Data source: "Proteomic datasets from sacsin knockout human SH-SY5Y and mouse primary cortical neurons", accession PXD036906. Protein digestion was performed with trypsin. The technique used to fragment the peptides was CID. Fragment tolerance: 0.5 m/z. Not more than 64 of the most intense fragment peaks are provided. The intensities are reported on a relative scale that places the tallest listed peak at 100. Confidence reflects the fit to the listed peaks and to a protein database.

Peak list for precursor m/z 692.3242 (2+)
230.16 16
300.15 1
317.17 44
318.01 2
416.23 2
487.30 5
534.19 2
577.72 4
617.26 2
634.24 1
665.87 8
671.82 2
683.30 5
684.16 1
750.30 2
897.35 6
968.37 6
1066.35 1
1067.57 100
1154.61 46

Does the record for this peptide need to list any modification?
Yes, specifically a TMT 6/10/11-plex tag on the N-terminus and carbamidomethylation on C4.

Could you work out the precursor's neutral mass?
Mass (neutral) 1382.634 Da, computed as (m/z − 1.00728) × 2.

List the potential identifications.
(tmt)-STGC(cam)DFAVSPN [confident, 99%]

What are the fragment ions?
230.16	y2
300.15	y3-17
317.17	y3 or b1
416.23	y4
487.30	y5
683.30	precursor-18^2+
750.30	b5
897.35	b6
968.37	b7
1067.57	y10 or b8
1154.61	b9

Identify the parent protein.
Succinyl-CoA:3-ketoacid coenzyme A transferase 1, mitochondrial (Oxct1, Q9D0K2), residues 501 to 511.